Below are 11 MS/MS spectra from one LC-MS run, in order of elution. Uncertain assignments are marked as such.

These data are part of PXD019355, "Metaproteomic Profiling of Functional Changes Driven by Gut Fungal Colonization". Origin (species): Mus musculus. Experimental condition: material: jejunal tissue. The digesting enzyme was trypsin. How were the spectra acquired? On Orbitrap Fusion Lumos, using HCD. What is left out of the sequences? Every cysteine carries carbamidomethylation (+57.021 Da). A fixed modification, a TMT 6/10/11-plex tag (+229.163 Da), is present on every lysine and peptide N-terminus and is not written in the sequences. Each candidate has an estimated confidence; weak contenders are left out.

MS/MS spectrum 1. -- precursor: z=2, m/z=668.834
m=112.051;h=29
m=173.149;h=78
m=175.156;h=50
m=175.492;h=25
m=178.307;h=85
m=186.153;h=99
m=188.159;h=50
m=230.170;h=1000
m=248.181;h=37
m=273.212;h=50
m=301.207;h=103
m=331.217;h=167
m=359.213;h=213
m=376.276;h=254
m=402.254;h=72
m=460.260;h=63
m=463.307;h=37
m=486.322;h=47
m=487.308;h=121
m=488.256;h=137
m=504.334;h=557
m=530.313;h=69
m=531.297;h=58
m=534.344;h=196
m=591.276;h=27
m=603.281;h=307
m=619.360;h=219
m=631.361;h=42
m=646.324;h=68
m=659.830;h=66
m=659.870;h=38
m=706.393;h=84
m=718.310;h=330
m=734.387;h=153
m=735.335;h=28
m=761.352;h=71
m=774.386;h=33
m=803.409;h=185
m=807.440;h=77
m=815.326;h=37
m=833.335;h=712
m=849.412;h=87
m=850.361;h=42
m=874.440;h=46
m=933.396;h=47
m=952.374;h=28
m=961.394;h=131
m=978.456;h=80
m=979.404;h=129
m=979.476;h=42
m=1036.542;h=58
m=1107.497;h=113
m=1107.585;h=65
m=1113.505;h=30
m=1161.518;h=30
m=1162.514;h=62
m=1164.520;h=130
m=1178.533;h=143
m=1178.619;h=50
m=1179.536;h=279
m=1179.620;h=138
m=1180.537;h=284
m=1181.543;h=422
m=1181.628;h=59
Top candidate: EEDDDQK
Match probability: 0.99
Specificity: one end was not made by the enzyme
Peak identities: 376.276 -> y1, 504.334 -> y2, 619.360 -> y3, 734.387 -> y4, 849.412 -> y5, 978.456 -> y6, 359.213 -> b1, 488.256 -> b2, 603.281 -> b3, 718.310 -> b4, 833.335 -> b5, 961.394 -> b6, 486.322 -> y2-H2O, 487.308 -> y2-NH3, 815.326 -> b5-H2O, 331.217 -> a1, 460.260 -> a2, 933.396 -> a6, 659.830 -> precursor-H2O++, 230.170 -> whole tag

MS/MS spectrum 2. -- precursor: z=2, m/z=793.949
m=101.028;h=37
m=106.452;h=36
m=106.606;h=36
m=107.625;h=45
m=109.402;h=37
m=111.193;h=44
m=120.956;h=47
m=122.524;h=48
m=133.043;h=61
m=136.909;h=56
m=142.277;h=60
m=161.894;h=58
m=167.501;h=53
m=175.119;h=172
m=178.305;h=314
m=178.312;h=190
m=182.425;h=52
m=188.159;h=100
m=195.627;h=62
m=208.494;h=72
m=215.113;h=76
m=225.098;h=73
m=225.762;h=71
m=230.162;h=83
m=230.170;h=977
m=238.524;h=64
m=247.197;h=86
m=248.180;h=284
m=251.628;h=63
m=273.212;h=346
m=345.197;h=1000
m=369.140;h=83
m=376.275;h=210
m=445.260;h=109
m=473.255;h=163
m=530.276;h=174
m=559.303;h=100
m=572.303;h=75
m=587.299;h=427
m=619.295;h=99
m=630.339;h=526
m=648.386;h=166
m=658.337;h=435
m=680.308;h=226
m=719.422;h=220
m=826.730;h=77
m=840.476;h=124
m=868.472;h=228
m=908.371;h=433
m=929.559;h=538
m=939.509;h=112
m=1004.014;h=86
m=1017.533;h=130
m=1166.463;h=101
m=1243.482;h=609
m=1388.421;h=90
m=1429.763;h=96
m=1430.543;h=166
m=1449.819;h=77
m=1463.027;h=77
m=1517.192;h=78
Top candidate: DQGGAPLAGTNK
Match probability: 0.99
Specificity: one end was not made by the enzyme
Peak identities: 376.275 -> y1, 648.386 -> y4, 719.422 -> y5, 929.559 -> y7, 345.197 -> b1, 473.255 -> b2, 530.276 -> b3, 587.299 -> b4, 658.337 -> b5, 868.472 -> b7, 939.509 -> b8, 445.260 -> a2, 559.303 -> a4, 630.339 -> a5, 840.476 -> a7, 230.170 -> whole tag

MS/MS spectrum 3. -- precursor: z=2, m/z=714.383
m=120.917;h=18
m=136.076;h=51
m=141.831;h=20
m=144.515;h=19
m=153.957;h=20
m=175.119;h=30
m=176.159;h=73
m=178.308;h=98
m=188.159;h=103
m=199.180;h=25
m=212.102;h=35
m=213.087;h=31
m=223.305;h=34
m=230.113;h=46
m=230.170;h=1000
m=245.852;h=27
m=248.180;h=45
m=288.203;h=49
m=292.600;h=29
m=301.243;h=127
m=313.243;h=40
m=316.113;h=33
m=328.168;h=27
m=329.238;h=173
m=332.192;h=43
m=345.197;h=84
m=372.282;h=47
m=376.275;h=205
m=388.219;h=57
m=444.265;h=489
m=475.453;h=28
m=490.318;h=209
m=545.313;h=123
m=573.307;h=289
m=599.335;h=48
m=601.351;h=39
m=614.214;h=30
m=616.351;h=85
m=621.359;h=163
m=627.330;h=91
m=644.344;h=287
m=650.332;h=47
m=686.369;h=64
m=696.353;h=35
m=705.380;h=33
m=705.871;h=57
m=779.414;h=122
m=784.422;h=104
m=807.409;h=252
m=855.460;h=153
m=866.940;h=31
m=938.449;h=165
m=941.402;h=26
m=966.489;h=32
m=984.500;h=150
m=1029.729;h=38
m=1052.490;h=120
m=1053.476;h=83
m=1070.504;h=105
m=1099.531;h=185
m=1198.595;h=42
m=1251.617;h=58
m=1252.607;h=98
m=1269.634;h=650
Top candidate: VDEAYMNK
Match probability: 0.99
Specificity: one end was not made by the enzyme
Peak identities: 376.275 -> y1, 490.318 -> y2, 621.359 -> y3, 784.422 -> y4, 855.460 -> y5, 984.500 -> y6, 1099.531 -> y7, 329.238 -> b1, 444.265 -> b2, 573.307 -> b3, 644.344 -> b4, 807.409 -> b5, 938.449 -> b6, 1052.490 -> b7, 966.489 -> y6-H2O, 301.243 -> a1, 545.313 -> a3, 616.351 -> a4, 779.414 -> a5, 705.380 -> precursor-H2O++, 705.871 -> precursor-NH3++, 316.113 -> int. DEA, 136.076 -> imm Y, 230.170 -> whole tag

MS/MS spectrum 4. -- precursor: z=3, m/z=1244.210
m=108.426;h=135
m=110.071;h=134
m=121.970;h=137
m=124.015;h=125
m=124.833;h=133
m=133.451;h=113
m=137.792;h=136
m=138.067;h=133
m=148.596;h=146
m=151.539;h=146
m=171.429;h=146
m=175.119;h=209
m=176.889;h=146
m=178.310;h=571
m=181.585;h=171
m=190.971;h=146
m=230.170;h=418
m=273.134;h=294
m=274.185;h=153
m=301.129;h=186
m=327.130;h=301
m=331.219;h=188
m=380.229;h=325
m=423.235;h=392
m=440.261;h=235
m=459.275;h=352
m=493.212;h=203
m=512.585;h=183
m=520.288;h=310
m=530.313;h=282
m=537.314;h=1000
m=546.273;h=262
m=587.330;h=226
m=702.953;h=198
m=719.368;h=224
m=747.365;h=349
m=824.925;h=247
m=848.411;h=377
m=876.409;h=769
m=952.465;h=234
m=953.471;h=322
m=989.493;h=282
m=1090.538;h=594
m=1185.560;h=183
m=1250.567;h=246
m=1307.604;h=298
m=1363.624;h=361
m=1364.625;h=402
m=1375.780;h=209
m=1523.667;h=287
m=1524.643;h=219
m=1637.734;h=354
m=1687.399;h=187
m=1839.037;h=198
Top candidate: TQAGCEITCPDNSHYELCGPPCPASCPPPAR at M+2
Match probability: 0.70
Next best: TQAGCEITCPDN(deam)SHYELCGPPCPASCPPPAR at M+1 [0.30]
Either deamidation, or the instrument picked a heavier isotope.
Peak identities under the best match: 175.119 -> y1, 440.261 -> y4, 537.314 -> y5, 952.465 -> y9, 1363.624 -> y13, 331.219 -> b1, 459.275 -> b2, 530.313 -> b3, 587.330 -> b4, 747.365 -> b5, 876.409 -> b6, 989.493 -> b7, 1090.538 -> b8, 1250.567 -> b9, 423.235 -> y4-NH3, 520.288 -> y5-NH3, 719.368 -> a5, 848.411 -> a6, 273.134 -> int. HY-CO, 301.129 -> int. HY, 327.130 -> int. PDN, 110.071 -> imm H, 230.170 -> whole tag, 953.471 -> y9 13C, 1364.625 -> y13 13C

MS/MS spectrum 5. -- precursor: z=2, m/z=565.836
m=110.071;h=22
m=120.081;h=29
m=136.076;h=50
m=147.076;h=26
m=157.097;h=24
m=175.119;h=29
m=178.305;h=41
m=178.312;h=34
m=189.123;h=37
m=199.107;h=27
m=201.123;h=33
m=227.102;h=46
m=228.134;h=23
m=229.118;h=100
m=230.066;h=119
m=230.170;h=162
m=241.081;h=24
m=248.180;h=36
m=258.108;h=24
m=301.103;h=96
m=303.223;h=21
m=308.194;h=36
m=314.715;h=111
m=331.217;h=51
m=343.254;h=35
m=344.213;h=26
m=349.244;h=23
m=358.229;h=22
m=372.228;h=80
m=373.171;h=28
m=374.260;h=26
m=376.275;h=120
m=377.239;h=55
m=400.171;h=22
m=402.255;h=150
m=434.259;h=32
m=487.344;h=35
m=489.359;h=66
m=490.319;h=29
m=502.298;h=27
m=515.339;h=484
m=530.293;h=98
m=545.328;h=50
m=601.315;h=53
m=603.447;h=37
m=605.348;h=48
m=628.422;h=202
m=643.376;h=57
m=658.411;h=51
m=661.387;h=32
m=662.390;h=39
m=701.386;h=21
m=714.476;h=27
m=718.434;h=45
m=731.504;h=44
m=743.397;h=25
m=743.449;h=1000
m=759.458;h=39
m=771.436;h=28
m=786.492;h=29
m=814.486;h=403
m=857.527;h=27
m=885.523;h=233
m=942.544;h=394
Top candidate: TALLDAAGVA
Match probability: 0.99
Specificity: one end was not made by the enzyme
Peak identities: 189.123 -> y2, 331.217 -> b1, 402.255 -> b2, 515.339 -> b3, 628.422 -> b4, 743.449 -> b5, 814.486 -> b6, 885.523 -> b7, 942.544 -> b8, 228.134 -> y3-H2O, 303.223 -> a1, 374.260 -> a2, 487.344 -> a3, 786.492 -> a6, 857.527 -> a7, 157.097 -> int. GV, 201.123 -> int. LD-CO, 229.118 -> int. LD, 258.108 -> int. DAA, 230.170 -> whole tag

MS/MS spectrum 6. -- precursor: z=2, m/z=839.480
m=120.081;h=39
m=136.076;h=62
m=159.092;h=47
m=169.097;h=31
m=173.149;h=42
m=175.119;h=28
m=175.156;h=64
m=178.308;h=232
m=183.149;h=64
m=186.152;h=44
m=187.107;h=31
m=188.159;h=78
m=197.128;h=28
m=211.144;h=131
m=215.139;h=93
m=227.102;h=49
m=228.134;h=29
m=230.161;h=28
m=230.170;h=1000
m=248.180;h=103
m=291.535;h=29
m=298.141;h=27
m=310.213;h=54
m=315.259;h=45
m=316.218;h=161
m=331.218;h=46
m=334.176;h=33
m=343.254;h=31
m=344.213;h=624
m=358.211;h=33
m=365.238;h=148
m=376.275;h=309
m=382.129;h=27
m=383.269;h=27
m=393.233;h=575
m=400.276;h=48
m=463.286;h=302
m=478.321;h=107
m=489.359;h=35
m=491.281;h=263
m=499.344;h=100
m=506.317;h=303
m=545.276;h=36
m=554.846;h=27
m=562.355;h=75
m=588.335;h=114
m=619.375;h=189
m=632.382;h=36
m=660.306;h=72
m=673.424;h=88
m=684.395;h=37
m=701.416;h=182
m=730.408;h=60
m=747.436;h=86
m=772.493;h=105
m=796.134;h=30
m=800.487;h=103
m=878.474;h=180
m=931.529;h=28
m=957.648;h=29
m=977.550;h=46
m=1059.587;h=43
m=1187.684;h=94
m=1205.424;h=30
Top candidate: NFPLVMQGWK
Match probability: 0.99
Specificity: one end was not made by the enzyme
Peak identities: 376.275 -> y1, 562.355 -> y2, 619.375 -> y3, 747.436 -> y4, 878.474 -> y5, 977.550 -> y6, 1187.684 -> y8, 344.213 -> b1, 491.281 -> b2, 588.335 -> b3, 701.416 -> b4, 800.487 -> b5, 931.529 -> b6, 1059.587 -> b7, 730.408 -> y4-NH3, 684.395 -> b4-NH3, 316.218 -> a1, 463.286 -> a2, 673.424 -> a4, 772.493 -> a5, 183.149 -> int. PL-CO, 211.144 -> int. PL, 310.213 -> int. PLV, 358.211 -> int. FPL, 120.081 -> imm F, 159.092 -> imm W, 230.170 -> whole tag

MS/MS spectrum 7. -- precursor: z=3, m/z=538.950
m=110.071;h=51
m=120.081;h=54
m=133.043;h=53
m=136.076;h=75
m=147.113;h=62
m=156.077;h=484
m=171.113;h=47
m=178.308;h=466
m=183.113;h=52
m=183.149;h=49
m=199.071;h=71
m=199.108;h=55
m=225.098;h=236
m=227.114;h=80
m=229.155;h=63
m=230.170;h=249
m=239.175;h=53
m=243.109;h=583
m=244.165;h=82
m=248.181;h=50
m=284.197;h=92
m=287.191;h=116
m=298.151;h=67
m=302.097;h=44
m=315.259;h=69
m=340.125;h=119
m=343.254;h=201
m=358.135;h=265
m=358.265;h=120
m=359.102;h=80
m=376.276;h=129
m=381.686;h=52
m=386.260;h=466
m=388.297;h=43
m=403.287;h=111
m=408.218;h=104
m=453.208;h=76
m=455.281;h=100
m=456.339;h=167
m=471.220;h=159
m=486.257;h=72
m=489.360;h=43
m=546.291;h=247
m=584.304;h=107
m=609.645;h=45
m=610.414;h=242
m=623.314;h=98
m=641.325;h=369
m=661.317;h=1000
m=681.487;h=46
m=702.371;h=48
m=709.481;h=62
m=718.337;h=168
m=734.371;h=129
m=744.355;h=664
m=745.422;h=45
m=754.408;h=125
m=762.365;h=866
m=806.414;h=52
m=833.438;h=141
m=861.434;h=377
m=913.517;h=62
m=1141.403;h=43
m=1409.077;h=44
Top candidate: GVCDTVLGLLDSH
Match probability: 0.99
Specificity: one end was not made by the enzyme
Peak identities: 156.077 -> y1, 243.109 -> y2, 358.135 -> y3, 471.220 -> y4, 584.304 -> y5, 641.325 -> y6, 754.408 -> y7, 287.191 -> b1, 386.260 -> b2, 546.291 -> b3, 661.317 -> b4, 762.365 -> b5, 861.434 -> b6, 225.098 -> y2-H2O, 340.125 -> y3-H2O, 453.208 -> y4-H2O, 623.314 -> y6-H2O, 744.355 -> b5-H2O, 358.265 -> a2, 734.371 -> a5, 833.438 -> a6, 171.113 -> int. LG, 284.197 -> int. LGL, 110.071 -> imm H, 133.043 -> imm C(cam), 230.170 -> whole tag

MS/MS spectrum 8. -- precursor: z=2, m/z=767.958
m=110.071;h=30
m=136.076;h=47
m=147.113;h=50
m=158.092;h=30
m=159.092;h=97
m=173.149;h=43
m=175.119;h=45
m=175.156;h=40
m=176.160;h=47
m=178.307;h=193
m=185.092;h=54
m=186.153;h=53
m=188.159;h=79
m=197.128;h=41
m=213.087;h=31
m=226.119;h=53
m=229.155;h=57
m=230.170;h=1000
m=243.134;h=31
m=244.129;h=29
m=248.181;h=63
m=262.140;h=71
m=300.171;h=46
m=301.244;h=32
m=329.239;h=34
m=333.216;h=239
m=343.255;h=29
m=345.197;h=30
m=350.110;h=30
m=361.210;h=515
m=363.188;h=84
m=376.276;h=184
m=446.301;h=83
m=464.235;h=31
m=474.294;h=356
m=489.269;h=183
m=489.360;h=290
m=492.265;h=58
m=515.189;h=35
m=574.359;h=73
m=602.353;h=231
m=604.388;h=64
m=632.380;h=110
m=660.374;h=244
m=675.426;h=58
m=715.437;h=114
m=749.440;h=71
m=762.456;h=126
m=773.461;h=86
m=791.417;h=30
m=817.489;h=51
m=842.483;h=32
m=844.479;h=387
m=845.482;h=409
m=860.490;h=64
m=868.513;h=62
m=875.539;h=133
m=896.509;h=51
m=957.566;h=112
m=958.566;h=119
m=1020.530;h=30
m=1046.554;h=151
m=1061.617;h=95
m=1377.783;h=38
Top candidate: MLWLSADLK
Match probability: 0.99
Specificity: one end was not made by the enzyme
Peak identities: 376.276 -> y1, 489.360 -> y2, 604.388 -> y3, 675.426 -> y4, 762.456 -> y5, 875.539 -> y6, 1061.617 -> y7, 361.210 -> b1, 474.294 -> b2, 660.374 -> b3, 773.461 -> b4, 860.490 -> b5, 1046.554 -> b7, 842.483 -> b5-H2O, 333.216 -> a1, 446.301 -> a2, 632.380 -> a3, 159.092 -> imm W, 230.170 -> whole tag

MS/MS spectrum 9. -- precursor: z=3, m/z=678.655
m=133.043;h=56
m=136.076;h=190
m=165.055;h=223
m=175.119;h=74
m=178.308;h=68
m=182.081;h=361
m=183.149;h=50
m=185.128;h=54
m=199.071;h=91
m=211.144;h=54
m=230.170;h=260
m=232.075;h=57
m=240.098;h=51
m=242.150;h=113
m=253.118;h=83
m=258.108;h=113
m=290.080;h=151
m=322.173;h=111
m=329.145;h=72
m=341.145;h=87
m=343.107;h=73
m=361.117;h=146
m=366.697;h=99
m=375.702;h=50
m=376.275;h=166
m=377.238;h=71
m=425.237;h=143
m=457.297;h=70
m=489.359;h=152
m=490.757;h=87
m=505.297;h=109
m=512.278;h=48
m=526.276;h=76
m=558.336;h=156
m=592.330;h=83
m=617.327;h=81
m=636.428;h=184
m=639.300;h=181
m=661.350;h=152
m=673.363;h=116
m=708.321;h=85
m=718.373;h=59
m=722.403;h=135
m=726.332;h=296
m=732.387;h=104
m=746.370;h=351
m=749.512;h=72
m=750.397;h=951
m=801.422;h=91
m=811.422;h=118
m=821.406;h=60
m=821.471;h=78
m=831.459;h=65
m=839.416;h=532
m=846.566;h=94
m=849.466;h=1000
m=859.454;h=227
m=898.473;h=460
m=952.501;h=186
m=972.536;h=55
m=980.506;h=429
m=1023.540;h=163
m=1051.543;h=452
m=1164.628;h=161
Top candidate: FQSSAVMALQEACEAY
Match probability: 0.99
Specificity: one end was not made by the enzyme
Peak identities: 182.081 -> y1, 253.118 -> y2, 377.238 -> b1, 505.297 -> b2, 592.330 -> b3, 750.397 -> b5, 849.466 -> b6, 980.506 -> b7, 1051.543 -> b8, 1164.628 -> b9, 661.350 -> b4-H2O, 732.387 -> b5-H2O, 831.459 -> b6-H2O, 722.403 -> a5, 821.471 -> a6, 329.145 -> int. QEA, 343.107 -> int. EAC-H2O, 361.117 -> int. EAC, 133.043 -> imm C(cam), 136.076 -> imm Y, 230.170 -> whole tag

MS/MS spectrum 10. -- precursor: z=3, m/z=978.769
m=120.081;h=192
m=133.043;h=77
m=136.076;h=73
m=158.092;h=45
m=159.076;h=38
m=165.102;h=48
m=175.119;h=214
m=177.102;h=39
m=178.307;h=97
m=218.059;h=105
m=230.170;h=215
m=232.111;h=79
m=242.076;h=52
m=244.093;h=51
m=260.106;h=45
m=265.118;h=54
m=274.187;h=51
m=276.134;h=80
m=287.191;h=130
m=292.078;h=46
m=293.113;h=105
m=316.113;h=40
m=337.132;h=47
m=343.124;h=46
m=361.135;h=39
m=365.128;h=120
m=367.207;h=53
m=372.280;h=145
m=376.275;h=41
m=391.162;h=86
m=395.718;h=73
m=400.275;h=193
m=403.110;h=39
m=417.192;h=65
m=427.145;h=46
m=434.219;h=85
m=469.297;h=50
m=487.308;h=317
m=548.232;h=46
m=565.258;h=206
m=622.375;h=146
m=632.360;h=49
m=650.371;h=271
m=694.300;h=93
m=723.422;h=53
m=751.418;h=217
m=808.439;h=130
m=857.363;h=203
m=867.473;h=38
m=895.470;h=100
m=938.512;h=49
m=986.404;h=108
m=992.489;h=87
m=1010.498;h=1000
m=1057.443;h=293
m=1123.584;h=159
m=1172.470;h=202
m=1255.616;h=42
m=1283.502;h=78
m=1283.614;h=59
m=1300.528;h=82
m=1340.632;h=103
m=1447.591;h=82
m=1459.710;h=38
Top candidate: GISYTGSDICGFFQDAEYEMCVR
Match probability: 0.99
Specificity: one end was not made by the enzyme
Peak identities: 175.119 -> y1, 274.187 -> y2, 434.219 -> y3, 565.258 -> y4, 694.300 -> y5, 857.363 -> y6, 986.404 -> y7, 1057.443 -> y8, 1172.470 -> y9, 1300.528 -> y10, 1447.591 -> y11, 287.191 -> b1, 400.275 -> b2, 487.308 -> b3, 650.371 -> b4, 751.418 -> b5, 808.439 -> b6, 895.470 -> b7, 1010.498 -> b8, 1123.584 -> b9, 1283.614 -> b10, 1340.632 -> b11, 158.092 -> y1-NH3, 417.192 -> y3-NH3, 548.232 -> y4-NH3, 1283.502 -> y10-NH3, 469.297 -> b3-H2O, 632.360 -> b4-H2O, 992.489 -> b8-H2O, 372.280 -> a2, 622.375 -> a4, 723.422 -> a5, 867.473 -> a7, 1255.616 -> a10, 159.076 -> int. TG, 218.059 -> int. CG, 232.111 -> int. CV-CO, 244.093 -> int. QD, 260.106 -> int. CV, 265.118 -> int. YT, 276.134 -> int. FQ, 292.078 -> int. MC, 293.113 -> int. EY, 316.113 -> int. DAE, 361.135 -> int. TGSD, 365.128 -> int. CGF, 391.162 -> int. FQD, 120.081 -> imm F, 133.043 -> imm C(cam), 136.076 -> imm Y, 230.170 -> whole tag

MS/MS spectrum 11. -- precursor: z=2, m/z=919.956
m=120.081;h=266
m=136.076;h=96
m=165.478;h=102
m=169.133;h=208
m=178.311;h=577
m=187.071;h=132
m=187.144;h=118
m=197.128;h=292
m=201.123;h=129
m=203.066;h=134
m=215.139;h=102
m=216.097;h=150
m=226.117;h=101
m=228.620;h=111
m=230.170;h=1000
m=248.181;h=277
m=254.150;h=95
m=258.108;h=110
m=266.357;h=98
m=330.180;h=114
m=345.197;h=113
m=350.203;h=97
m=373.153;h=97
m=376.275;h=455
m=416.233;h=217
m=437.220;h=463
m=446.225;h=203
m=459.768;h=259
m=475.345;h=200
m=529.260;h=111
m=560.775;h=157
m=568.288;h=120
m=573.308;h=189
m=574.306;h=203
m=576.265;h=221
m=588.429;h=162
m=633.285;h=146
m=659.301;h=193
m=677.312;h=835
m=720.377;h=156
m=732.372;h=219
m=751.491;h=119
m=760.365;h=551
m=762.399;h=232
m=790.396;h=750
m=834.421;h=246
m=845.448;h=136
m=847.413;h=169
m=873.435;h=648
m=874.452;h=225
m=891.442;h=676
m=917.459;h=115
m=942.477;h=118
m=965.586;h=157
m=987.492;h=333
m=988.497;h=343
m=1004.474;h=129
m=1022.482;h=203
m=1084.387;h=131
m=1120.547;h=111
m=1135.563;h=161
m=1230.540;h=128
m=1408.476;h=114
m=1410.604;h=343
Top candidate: ADCTITMADSDLLAL
Match probability: 0.98
Specificity: one end was not made by the enzyme
Peak identities: 416.233 -> b2, 576.265 -> b3, 677.312 -> b4, 790.396 -> b5, 891.442 -> b6, 1022.482 -> b7, 1410.604 -> b11, 659.301 -> b4-H2O, 873.435 -> b6-H2O, 1004.474 -> b7-H2O, 762.399 -> a5, 230.170 -> whole tag